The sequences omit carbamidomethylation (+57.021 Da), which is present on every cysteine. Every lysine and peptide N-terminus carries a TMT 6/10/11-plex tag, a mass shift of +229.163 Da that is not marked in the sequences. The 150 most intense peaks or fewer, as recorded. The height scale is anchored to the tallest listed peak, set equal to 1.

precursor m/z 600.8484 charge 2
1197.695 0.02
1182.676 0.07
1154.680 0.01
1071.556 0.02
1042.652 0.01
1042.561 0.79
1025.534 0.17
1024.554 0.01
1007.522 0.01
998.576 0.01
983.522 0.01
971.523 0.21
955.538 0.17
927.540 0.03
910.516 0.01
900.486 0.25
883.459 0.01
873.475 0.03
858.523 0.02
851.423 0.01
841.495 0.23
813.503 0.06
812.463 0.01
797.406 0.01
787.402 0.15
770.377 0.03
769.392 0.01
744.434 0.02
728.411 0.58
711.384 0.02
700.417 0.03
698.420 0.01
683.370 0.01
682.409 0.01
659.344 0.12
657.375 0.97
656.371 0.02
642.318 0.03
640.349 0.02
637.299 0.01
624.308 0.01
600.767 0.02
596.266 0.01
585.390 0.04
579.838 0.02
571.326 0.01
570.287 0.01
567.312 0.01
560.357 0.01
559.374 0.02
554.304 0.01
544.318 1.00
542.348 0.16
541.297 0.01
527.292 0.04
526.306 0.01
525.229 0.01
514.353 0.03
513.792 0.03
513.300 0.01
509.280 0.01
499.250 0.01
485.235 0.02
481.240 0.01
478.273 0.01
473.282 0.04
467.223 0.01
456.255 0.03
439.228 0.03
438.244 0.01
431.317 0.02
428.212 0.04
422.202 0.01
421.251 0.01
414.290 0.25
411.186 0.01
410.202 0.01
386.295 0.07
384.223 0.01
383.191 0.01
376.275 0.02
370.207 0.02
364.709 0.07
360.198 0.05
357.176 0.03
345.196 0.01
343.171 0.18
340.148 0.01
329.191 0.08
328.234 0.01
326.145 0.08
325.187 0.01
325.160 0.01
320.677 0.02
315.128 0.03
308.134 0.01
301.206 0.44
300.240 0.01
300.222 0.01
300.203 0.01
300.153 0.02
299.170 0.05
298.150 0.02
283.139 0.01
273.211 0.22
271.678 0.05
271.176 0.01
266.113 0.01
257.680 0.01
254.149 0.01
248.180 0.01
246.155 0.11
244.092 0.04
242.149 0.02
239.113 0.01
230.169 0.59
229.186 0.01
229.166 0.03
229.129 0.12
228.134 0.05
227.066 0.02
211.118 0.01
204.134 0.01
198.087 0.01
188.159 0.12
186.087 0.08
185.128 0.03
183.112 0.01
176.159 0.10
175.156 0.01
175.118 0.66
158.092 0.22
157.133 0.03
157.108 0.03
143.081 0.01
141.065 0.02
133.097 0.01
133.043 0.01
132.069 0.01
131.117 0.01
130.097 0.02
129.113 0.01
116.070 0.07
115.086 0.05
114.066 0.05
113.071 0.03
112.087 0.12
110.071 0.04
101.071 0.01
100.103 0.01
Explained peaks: imm Q 101.07, imm R-NH3 112.09, imm R 129.11, y1-H2O 157.11, internal AL-CO 157.13, y1-NH3 158.09, y1 175.12, internal AL 185.13, internal NA 186.09, internal LN 228.13, y2-NH3 229.13, tag ion 230.17, internal LQ 242.15, internal QD 244.09, y2 246.16, a1 273.21, internal ALN 299.17, internal DAL 300.15, b1 301.21, internal QDA 315.13, y3-NH3 343.17, internal LQD 357.18, y3 360.20, internal ALNA 370.21, a2 386.30, b2 414.29, internal LQDA 428.21, y4-NH3 456.26, y4 473.28, a3 514.35, y5-NH3 527.29, b3 542.35, y5 544.32, b4-NH3 640.35, y6-NH3 642.32, b4 657.38, y6 659.34, a5 700.42, b5-NH3 711.38, b5 728.41, y7-H2O 769.39, y7-NH3 770.38, y7 787.40, a6 813.50, b6 841.50, y8-NH3 883.46, y8 900.49, a7 927.54, b7 955.54
Peptide: ALQDALNAR
Reliability: near certain
Mods: only the fixed ones
Chemical formula: C48[13C]4H90N15[15N]O16
Calculated monoisotopic mass: 1199.6825 Da
Precursor mass error: -0.2 ppm
Share of listed intensity explained: 71%
Bonds covered: 8 of 8
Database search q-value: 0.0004
From protein: G domain-containing protein (NEMVEDRAFT_v1g198845, A7RLH3)
Protein's organism: Nematostella vectensis
Neutral mass: 1199.682 Da
Stretches of unproven order: none

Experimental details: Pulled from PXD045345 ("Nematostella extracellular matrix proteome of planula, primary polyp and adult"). The sample analysed here came from Nematostella vectensis. Recorded for this sample: material: decellularized mesoglea (extracellular matrix). Enzyme used for proteolysis: trypsin. Mass spectrometer: Q Exactive.